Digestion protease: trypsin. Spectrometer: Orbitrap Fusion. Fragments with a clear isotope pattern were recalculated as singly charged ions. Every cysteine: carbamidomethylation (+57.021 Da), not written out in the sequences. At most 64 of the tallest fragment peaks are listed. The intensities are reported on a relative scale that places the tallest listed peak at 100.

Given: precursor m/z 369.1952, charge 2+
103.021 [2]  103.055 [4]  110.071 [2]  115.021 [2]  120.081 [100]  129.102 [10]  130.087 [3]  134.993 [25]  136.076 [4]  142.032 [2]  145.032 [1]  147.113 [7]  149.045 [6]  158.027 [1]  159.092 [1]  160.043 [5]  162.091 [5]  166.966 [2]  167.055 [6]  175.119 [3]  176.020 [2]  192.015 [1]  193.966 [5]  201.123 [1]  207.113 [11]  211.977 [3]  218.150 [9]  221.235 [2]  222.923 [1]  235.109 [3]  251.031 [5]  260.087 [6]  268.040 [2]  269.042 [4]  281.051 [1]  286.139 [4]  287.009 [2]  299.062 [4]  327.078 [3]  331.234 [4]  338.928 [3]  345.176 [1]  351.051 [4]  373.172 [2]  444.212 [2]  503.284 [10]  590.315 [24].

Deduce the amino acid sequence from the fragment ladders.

The 2+ precursor ion, m/z 369.1952, has neutral mass 736.376 Da.

y ions in order from the C-terminus, measured from water plus a proton (19.018):
y1 147.113: +128.095 = K
y2 218.150: +71.037 = A
y3 331.234: +113.084 = L/I
y5 503.284: +172.050 = a gap that could be D + G
y6 590.315: +87.031 = S
The whole peptide (MH+) lies 147.07 above the last y ion, matching F

Result: FS[172.050]LAK, incomplete where a mass is shown. I and L are not distinguished.

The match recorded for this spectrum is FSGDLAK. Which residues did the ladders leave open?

GD accounts for the 172.050 gap (calc. 172.048).
Calculated mass 736.376 Da; observed 736.376 Da.

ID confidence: high, 98%
Ions assigned:
- 147.11: y1
- 218.15: y2
- 331.23: y3
- 503.28: y5
- 590.32: y6
- 235.11: b2
- 129.10: y1-H2O
- 130.09: y1-NH3
- 201.12: y2-NH3
- 207.11: a2
- 260.09: internal SGD
- 286.14: internal GDL
- 373.17: internal SGDL
- 120.08: F immonium